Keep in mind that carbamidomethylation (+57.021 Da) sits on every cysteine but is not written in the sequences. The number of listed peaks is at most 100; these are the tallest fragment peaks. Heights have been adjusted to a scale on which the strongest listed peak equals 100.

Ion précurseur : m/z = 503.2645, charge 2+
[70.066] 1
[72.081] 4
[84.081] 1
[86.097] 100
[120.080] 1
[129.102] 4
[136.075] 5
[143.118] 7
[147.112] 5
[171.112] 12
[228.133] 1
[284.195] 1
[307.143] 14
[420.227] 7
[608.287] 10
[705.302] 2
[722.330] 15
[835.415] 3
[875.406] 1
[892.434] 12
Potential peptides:
1) LGLNGMLCK [99%]
Mods: only the fixed ones | Formula: C42H76N12O12S2 | Precursor error: -0.3 ppm | Backbone bonds with an ion: 7 of 8 | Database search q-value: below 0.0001 | Protein: Dihydroorotate dehydrogenase (quinone) (pyrD, Q88L40) | Organism: Pseudomonas putida
Annotated peaks:
* 147.112 = y1
* 307.143 = y2
* 420.227 = y3
* 608.287 = y5
* 722.330 = y6
* 835.415 = y7
* 892.434 = y8
* 171.112 = b2
* 284.195 = b3
* 129.102 = y1-H2O
* 705.302 = y6-NH3
* 875.406 = y8-NH3
* 143.118 = a2
* 228.133 = int. LN
* 84.081 = imm K-NH3
* 86.097 = imm L/I

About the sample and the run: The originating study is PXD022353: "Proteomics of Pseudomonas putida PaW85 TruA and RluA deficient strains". The biological source of the sample is Pseudomonas putida KT2440. The sample: strain: PaW85 (KT2440 isogenic); material: whole cells; genotype: wild type; medium: M9 glucose + casamino acids; time: mid-log phase. Cleaved with trypsin. Source instrument: LTQ Orbitrap XL.